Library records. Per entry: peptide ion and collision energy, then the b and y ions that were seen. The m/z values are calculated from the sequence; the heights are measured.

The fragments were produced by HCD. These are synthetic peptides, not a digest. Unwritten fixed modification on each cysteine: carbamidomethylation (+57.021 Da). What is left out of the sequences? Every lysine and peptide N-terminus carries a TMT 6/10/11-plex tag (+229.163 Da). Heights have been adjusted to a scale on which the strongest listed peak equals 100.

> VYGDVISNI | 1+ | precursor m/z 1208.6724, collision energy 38
329.239=34 b1
492.302=12 b2
549.323=5 b3
664.350=100 b4
763.419=23 b5
876.503=8 b6
963.535=2 b7
1077.578=1 b8

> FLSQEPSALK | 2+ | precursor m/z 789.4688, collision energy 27
372.744=1 y5++
376.276=45 y1
377.239=45 b1
489.360=15 y2
490.323=42 b2
560.397=6 y3
577.355=20 b3
601.353=2 y9++
647.429=4 y4
705.413=19 b4
744.482=100 y5
834.456=75 b5
873.524=17 y6
1001.583=7 y7
1018.541=2 b7
1088.615=18 y8
1201.699=11 y9

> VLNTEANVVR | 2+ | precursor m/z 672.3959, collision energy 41
175.119=100 y1
274.187=13 y2
329.239=69 b1
373.256=9 y3
442.323=29 b2
487.299=6 y4
556.366=30 b3
558.336=36 y5
657.413=25 b4
687.378=7 y6
786.456=34 b5
788.426=9 y7
857.493=24 b6
902.469=13 y8
971.536=32 b7
1015.553=25 y9
1070.604=5 b8

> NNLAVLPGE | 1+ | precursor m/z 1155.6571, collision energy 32
302.135=3 y3
344.213=4 b1
415.219=1 y4
458.256=13 b2
571.340=26 b3
642.377=77 b4
741.446=100 b5
854.530=58 b6
1008.604=1 b8

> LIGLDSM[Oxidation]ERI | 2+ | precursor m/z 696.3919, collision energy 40
132.102=3 y1
288.203=27 y2
343.254=100 b1
417.246=11 y3
456.338=41 b2
513.360=33 b3
626.444=21 b4
630.845=3 b9++
651.313=11 y5
741.471=68 b5
828.503=17 b6
936.445=3 y8
1049.530=2 y9

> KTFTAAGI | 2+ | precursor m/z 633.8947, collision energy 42
132.102=10 y1
189.123=18 y2
260.160=3 y3
468.800=100 b4++
504.318=61 b5++
539.837=20 b6++
568.347=10 b7++
587.428=7 b1
688.476=3 b2
835.544=3 b3
936.592=4 b4
1007.629=2 b5
1078.666=1 b6

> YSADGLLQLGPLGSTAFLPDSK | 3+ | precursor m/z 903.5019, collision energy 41
338.197=8 y4++
376.276=21 y1
393.234=10 b1
463.308=71 y2
480.266=6 b2
551.303=6 b3
578.335=10 y3
666.330=33 b4
675.387=100 y4
723.351=47 b5
788.472=18 y5
836.435=74 b6
935.540=11 y6
949.519=40 b7
1006.577=6 y7
1077.578=30 b8
1190.662=9 b9
1247.683=13 b10
1251.678=3 y10

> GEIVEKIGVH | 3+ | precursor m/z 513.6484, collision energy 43
156.077=100 y1
255.145=6 y2
287.192=5 b1
312.167=6 y3
416.234=34 b2
425.251=2 y4
529.318=34 b3
557.847=54 b6++
614.389=13 b7++
626.877=1 y9++
628.387=16 b4
642.900=27 b8++
692.434=2 b9++
757.429=12 b5
911.551=1 y6

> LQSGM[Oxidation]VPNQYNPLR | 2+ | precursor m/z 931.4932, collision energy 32
175.119=43 y1
343.254=100 b1
385.256=29 y3
471.313=71 b2
558.345=29 b3
615.366=29 b4
762.402=29 b5
861.470=57 b6
1001.516=100 y8
1100.585=14 y9
1519.732=14 y13

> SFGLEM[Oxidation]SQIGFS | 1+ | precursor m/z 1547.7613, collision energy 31
317.202=13 b1
464.271=18 b2
521.292=22 b3
634.376=35 b4
763.419=100 b5
910.454=19 b6
997.486=19 b7
1125.545=56 b8
1238.629=30 b9
1295.650=14 b10
1442.719=13 b11